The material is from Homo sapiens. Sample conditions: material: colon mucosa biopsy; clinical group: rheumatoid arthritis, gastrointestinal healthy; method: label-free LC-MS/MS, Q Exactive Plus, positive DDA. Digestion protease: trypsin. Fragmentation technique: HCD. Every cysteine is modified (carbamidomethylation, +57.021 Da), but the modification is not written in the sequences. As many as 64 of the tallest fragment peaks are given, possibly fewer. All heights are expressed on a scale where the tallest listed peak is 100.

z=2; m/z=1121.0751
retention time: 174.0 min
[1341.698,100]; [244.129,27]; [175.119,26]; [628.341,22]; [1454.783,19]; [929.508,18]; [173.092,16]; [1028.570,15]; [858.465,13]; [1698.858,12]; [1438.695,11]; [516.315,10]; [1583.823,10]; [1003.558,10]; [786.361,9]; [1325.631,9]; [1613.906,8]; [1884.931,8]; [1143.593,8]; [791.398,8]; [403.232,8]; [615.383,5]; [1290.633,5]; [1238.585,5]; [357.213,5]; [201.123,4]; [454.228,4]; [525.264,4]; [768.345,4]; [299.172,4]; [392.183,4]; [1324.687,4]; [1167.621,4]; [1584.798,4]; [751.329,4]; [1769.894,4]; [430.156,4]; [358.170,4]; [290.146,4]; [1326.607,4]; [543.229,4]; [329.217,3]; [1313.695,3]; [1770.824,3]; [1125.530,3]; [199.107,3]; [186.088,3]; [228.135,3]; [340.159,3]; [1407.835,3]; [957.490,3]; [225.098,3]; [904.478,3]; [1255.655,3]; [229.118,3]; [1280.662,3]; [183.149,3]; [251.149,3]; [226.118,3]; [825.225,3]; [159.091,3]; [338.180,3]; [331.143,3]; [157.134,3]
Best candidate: TAAINADELPTDVAGGEVLLDR selected as M+1
Estimated probability: 0.90
Could also be: none in contention
Mods: none
Chemical formula: C95H158N26O36
Intensity explained: 68%
Bond coverage: 17 of 21
From protein: Spectrin alpha chain, erythrocytic 1 (SPTA1, P02549)
Measured neutral mass: 2240.136 Da (M+1 peak)
Residues the ladder does not order: T1-A2, P10-T11, G15-E17
Fragment assignments: 173.092 -> b2 | 175.119 -> y1 | 186.088 -> internal NA | 199.107 -> internal PT | 201.123 -> internal EV-CO | 226.118 -> b3-H2O | 228.135 -> internal IN | 229.118 -> internal EV | 244.129 -> b3 | 290.146 -> y2 | 299.172 -> internal AIN | 329.217 -> a4 | 357.213 -> b4 | 403.232 -> y3 | 430.156 -> internal NADE | 454.228 -> b5-NH3 | 516.315 -> y4 | 525.264 -> b6-NH3 | 615.383 -> y5 | 768.345 -> b8-H2O | 786.361 -> b8 | 858.465 -> y8 | 929.508 -> y9 | 1028.570 -> y10 | 1143.593 -> y11 | 1324.687 -> y13-NH3 | 1341.698 -> y13 | 1454.783 -> y14 | 1583.823 -> y15 | 1698.858 -> y16 | 1769.894 -> y17